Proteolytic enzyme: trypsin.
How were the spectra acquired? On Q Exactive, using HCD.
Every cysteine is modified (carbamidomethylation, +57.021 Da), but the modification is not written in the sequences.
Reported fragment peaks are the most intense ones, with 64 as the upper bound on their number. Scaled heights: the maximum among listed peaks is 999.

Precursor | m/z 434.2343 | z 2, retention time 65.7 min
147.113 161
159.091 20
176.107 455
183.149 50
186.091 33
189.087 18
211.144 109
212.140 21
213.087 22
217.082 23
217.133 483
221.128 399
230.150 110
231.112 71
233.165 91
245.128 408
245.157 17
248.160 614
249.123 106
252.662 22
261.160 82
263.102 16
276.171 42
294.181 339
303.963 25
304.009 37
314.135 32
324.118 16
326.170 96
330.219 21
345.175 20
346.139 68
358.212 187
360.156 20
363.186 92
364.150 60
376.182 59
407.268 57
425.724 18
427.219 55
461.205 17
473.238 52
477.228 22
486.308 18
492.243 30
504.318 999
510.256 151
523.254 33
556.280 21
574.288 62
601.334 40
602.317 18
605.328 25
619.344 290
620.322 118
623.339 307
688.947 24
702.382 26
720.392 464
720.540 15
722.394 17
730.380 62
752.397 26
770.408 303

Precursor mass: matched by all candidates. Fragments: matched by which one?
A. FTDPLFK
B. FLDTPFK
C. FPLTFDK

Option A. Matches (b and y ions) = 11 for A, 7 for B and 6 for C.

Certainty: 0.99
Peak identities: {"y1": 147.113, "PL-CO internal": 183.149, "TD-CO internal": 189.087, "PL internal": 211.144, "DP internal": 213.087, "TD internal": 217.082, "a2": 221.128, "b2-H2O": 231.112, "LF-CO internal": 233.165, "b2": 249.123, "y4^2+": 252.662, "LF internal": 261.160, "y2-H2O": 276.171, "y2": 294.181, "TDP internal": 314.135, "DPL internal": 326.170, "b3-H2O": 346.139, "PLF internal": 358.212, "b3": 364.150, "y3": 407.268, "prec-NH3^2+": 425.724, "TDPL internal": 427.219, "b4": 461.205, "DPLF internal": 473.238, "y4-H2O": 486.308, "y4": 504.318, "b5-H2O": 556.280, "b5": 574.288, "y5-H2O": 601.334, "y5-NH3": 602.317, "y5": 619.344, "y6-H2O": 702.382, "y6": 720.392}